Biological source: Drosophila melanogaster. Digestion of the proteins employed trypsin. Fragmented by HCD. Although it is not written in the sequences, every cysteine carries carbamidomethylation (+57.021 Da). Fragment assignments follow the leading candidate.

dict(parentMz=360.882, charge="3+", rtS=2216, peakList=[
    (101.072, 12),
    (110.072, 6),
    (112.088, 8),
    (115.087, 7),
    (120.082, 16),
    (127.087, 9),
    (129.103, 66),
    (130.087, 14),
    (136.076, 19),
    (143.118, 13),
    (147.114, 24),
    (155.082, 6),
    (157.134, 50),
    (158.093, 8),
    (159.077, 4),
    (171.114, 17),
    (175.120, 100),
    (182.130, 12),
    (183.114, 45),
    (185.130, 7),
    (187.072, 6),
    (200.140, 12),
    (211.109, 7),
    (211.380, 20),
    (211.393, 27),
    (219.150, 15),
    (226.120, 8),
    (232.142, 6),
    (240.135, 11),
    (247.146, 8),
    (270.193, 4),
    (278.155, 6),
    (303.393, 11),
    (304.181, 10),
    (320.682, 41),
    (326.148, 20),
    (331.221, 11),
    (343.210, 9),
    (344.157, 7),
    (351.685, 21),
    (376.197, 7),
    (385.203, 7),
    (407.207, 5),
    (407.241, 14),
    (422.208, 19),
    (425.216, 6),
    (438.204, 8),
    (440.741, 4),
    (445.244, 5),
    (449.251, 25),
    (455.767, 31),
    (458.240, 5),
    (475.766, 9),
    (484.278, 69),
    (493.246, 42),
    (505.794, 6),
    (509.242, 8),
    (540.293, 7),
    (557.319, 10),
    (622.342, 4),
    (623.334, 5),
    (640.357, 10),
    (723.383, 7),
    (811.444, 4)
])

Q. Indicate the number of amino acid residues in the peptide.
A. 9 residues in total.

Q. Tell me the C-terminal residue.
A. R, that is, arginine.

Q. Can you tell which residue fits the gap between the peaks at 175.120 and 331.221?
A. The residue matching the gap of 156.101 is arginine (R), residue mass 156.101.

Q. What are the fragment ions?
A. y1 (175.12); y2 (331.22); y4 (557.32); y5^2 (343.21); y6^2 (407.24); y7^2 (455.77); y7^3 (304.18); y8^2 (484.28); b2 (171.11); y1-NH3 (158.09); y4-NH3 (540.29); y8-NH3^2 (475.77); a2 (143.12); imm. Q (101.07); imm. R-NH3 (112.09)

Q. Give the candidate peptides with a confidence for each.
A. {"LGPQKPERR": "99%"}